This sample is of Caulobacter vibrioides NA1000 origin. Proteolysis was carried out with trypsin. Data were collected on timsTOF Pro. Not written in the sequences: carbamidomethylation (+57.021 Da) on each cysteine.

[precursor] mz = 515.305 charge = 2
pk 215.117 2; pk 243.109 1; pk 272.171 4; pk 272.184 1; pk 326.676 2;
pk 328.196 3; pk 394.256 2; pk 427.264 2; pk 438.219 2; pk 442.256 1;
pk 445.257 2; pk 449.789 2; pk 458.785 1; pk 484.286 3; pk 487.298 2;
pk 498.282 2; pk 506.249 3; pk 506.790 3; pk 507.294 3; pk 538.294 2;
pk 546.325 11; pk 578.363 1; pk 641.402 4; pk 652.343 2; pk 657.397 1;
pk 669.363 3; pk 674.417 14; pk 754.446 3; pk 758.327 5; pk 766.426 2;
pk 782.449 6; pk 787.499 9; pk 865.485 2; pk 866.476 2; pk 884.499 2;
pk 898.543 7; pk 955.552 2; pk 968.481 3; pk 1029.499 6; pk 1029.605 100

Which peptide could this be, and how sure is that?
GGQIKANLTK 0.99

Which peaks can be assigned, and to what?
215.117 -> a_3, 243.109 -> b_3, 326.676 -> b_7-NH3^2, 394.256 -> y_7^2, 427.264 -> internal GQIK, 442.256 -> b_9^2, 484.286 -> b_5, 506.790 -> precursor-NH3^2, 507.294 -> precursor-NH3^2 M+1, 538.294 -> b_6-NH3, 546.325 -> y_5, 652.343 -> b_7-NH3, 657.397 -> y_6-NH3, 669.363 -> b_7, 674.417 -> y_6, 782.449 -> b_8, 787.499 -> y_7, 865.485 -> b_9-H2O, 866.476 -> b_9-NH3, 898.543 -> y_8-NH3, 955.552 -> y_9-NH3, 1029.605 -> precursor

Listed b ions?
b3, b5, b7, b8 and b9.

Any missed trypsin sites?
1 (after K5).

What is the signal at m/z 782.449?
The peak at m/z 782.449 comes from b_8, that is, the first 8 residues (GGQIKANL), charge 1+.

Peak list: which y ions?
y5, y6 and y7.